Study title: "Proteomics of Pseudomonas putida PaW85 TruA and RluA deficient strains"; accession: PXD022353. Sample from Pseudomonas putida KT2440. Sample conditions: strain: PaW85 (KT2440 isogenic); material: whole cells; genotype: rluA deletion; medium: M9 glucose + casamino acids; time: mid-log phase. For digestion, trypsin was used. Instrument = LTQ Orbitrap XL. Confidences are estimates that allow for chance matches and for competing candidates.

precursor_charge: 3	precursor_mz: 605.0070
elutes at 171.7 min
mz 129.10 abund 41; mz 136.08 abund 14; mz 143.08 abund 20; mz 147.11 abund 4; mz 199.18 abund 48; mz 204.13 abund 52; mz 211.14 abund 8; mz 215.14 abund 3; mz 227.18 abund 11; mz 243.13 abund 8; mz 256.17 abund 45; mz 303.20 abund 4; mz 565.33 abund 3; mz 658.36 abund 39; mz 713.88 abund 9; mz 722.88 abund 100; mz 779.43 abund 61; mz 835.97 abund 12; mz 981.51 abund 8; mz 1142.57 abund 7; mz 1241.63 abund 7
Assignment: AALIEADDSLRIELVGK (prob. 99%)
PTMs: none
Calculated monoisotopic mass: 1811.9993 Da
Bonds covered: 8 of 16
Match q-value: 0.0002
Source protein: Isocitrate dehydrogenase [NADP] (idh, Q88FS1)
Measured neutral mass: 1811.999 Da
Stretches of unproven order: A6-D7, D8-L14
Interpreted peaks:
722.88 → y13++
779.43 → y14++
204.13 → y2
199.18 → internal-LI-CO
256.17 → b3
129.10 → y1-H2O
658.36 → y12++
143.08 → b2
835.97 → y15++
227.18 → internal-LI
713.88 → y13-H2O++
243.13 → internal-IE
303.20 → y3
147.11 → y1
565.33 → y10++
215.14 → internal-IE-CO